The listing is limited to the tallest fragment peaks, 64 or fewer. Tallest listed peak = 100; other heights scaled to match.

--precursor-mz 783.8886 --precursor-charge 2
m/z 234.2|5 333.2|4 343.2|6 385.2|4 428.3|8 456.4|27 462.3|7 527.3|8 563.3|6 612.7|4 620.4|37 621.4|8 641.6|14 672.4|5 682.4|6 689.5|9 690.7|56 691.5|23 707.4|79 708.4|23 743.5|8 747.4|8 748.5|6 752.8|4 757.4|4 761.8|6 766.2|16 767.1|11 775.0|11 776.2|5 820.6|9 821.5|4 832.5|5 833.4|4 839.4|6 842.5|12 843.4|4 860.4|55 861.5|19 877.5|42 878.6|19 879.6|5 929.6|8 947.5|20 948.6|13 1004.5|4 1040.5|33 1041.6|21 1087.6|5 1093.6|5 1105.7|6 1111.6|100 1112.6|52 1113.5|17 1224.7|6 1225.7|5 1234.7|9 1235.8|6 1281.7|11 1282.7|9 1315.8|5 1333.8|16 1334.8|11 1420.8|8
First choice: ADVGIAM(diox)GISGTEVSK (0.90)
Mods: dioxidation on M7; Formula: C64H111N17O26S; Explained intensity: 86%; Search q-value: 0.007; Neutral mass: 1565.763 Da; Residues whose order the peaks leave open: A1-D2
Ion assignments: 1111.6: y11, 707.4: y7, 690.7: y14++, 860.4: b9, 1112.6: y11 isotope, 877.5: y9, 620.4: y6, 1040.5: y10, 456.4: b5, 708.4: y7 isotope, 1041.6: y10 isotope, 947.5: b10, 861.5: b9 isotope, 878.6: y9 isotope, 1333.8: b14, 641.6: y13++, 948.6: b10 isotope, 842.5: b9-H2O, 775.0: precursor-H2O++, 1281.7: y13, 1334.8: b14 isotope, 689.5: y7-H2O, 1234.7: b13, 1282.7: y13 isotope, 820.6: y8, 747.4: b8, 929.6: b10-H2O, 1420.8: b15, 428.3: a5, 527.3: b6, 621.4: y6 isotope, 462.3: y4, 1105.7: b12, 343.2: b4, 1235.8: b13 isotope, 563.3: y5, 1224.7: y12, 832.5: a9, 1087.6: b12-H2O, 1315.8: b14-H2O, 672.4: b7-H2O, 1093.6: y11-H2O, 234.2: y2, 333.2: y3, 1004.5: b11, 821.5: y8 isotope, 843.4: b9-H2O isotope

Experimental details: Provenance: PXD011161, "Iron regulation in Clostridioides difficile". The sample material stems from Clostridioides difficile 050-P50-2011. Cleaved with trypsin. Instrument used: LTQ Orbitrap Elite. Fragmentation used: CID. Low-resolution MS/MS; allow 0.5 m/z on fragment masses.